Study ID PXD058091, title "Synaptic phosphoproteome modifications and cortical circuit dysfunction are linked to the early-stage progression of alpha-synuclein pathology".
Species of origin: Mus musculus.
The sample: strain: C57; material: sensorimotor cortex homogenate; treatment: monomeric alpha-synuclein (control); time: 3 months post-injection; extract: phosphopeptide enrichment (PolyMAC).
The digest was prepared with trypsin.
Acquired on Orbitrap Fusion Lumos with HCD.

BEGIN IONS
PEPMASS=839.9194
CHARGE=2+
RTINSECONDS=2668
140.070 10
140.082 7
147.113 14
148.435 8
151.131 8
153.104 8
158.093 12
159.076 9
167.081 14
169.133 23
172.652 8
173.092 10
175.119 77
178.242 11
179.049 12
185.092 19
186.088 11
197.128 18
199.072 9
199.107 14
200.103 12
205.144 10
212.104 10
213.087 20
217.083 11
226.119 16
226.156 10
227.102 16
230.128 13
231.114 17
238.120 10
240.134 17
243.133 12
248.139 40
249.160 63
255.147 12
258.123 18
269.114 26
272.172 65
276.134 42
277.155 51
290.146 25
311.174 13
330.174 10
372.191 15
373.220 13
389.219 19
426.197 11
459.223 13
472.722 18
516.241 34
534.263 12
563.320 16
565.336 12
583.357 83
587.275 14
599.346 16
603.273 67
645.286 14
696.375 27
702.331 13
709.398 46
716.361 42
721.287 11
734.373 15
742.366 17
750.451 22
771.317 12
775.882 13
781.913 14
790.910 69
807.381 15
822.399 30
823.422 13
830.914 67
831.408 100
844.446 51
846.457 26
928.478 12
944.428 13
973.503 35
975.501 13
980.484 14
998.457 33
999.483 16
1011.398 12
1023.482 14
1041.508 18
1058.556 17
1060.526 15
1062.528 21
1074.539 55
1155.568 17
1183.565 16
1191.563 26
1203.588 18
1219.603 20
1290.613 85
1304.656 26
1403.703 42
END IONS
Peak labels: 175.12 -> y1 +R | 290.15 -> y2 +D | 516.24 -> y4 +PE | 603.27 -> y5 +S | 716.36 -> y6 +L | 844.45 -> y7 +K | 973.50 -> y8 +E | 1074.54 -> y9 +T | 1203.59 -> y10 +E | 1290.61 -> y11 +S | 1403.70 -> y12 +L | 775.88 -> y13++ +F | 276.13 -> b2 +QF | 389.22 -> b3 +L | 158.09 -> y1-NH3 | 258.12 -> b2-H2O | 372.19 -> b3-NH3 | 459.22 -> b4-NH3 | 587.28 -> b5-H2O | 1058.56 -> b9-H2O | 248.14 -> a2 | 830.91 -> precursor-H2O++ | 831.41 -> precursor-NH3++
Leading candidate: QFLSETEKLSPEDR (very strong, 99%)
Modifications: none
Molecular formula: C72H115N19O27
Precursor error: +1.9 ppm
Cleavages seen: 12 of 13
Protein match: Ubiquitin carboxyl-terminal hydrolase isozyme L1 (Uchl1, Q9R0P9)